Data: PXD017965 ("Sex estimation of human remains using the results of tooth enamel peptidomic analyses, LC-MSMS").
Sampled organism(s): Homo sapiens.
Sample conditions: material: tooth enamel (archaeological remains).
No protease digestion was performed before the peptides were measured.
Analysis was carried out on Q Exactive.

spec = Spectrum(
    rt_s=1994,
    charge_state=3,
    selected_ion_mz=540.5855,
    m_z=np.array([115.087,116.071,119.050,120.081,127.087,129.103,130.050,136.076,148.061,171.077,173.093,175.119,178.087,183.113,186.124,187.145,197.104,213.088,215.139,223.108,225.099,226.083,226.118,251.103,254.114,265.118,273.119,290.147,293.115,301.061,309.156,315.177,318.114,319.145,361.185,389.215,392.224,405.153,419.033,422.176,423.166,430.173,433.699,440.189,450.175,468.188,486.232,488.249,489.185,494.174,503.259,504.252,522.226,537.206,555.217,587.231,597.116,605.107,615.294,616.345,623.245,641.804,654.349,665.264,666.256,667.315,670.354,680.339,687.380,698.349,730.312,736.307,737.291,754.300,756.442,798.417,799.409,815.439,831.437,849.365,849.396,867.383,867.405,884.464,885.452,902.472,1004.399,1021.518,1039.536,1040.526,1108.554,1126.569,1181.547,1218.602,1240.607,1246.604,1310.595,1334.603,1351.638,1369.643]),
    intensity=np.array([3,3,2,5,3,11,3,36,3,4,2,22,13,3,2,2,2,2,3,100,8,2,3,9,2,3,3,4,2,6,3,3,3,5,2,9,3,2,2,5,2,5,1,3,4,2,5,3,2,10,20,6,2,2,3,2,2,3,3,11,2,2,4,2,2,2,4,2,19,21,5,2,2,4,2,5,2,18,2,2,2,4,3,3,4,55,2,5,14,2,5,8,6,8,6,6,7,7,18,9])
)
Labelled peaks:
175.119 y1
290.147 y2
389.215 y3
503.259 y4
616.345 y5
687.380 y6
815.439 y7
902.472 y8
1039.536 y9
1126.569 y10
1240.607 y11
1369.643 y12
251.103 b2
273.119 y2-NH3
486.232 y4-NH3
670.354 y6-NH3
798.417 y7-NH3
884.464 y8-H2O
885.452 y8-NH3
1021.518 y9-H2O
1108.554 y10-H2O
1351.638 y12-H2O
223.108 a2
197.104 internal SH-CO
225.099 internal SH
265.118 internal YE-CO
293.115 internal YE
440.189 internal SHSQ
468.188 internal ENSH
136.076 Y immonium
Assignment: SYENSHSQAINVDR 99%
Mods: none
Mass error: +0.7 ppm
Share of listed intensity explained: 62%
Bond coverage: 12 of 13
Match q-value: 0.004
Protein: Amelogenin, Y isoform (AMELY, Q99218)
Residues: 32-45
Observed mass: 1618.735 Da